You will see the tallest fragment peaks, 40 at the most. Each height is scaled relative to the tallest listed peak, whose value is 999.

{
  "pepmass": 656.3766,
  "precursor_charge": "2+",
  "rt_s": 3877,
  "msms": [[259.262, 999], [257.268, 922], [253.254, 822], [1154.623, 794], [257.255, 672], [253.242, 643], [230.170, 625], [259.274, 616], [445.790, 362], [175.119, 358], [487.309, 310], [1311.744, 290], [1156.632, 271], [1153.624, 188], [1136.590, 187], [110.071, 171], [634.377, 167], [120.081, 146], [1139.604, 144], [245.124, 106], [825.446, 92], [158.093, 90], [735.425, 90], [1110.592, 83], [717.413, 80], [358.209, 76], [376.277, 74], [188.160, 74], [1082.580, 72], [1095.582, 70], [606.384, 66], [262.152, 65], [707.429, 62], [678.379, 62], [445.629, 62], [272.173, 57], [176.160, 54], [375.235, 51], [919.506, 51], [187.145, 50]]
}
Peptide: (+229.16)-KEFTTTLSR [0.85]; K(+229.16)EFTTTLSR [0.10]
Calculated mass: 1310.7397 Da
Precursor mass error: -0.8 ppm
Share of listed intensity explained: 27%
Backbone bonds with an ion: 6 of 8
Organism: Mytilus galloprovincialis
Matched peaks, taking the likeliest candidate: 120.08 imm(F), 158.09 y1-NH3, 175.12 y1, 230.17 whole tag, 245.12 y2-NH3, 262.15 y2, 358.21 y3-NH3, 375.24 y3, 487.31 b2, 606.38 a3, 634.38 b3, 678.38 y6, 707.43 a4, 717.41 b4-H2O, 735.43 b4, 825.45 y7, 919.51 b6-H2O, 1311.74 parent

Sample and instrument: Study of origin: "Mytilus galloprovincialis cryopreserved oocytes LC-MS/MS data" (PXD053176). The sample comes from Mytilus galloprovincialis. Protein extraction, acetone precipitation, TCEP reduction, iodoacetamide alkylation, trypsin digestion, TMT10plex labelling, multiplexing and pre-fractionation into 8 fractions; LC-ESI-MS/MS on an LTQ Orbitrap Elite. Conditions of this sample: material: oocytes; multiplexed conditions: seawater control, DMSO 1.5 M, ethylene glycol 1.5 M, each cryoprotectant with flash freezing or monitored slow freezing; fraction: 4. Cleaved with trypsin. Note that the instrument was LTQ Orbitrap Elite.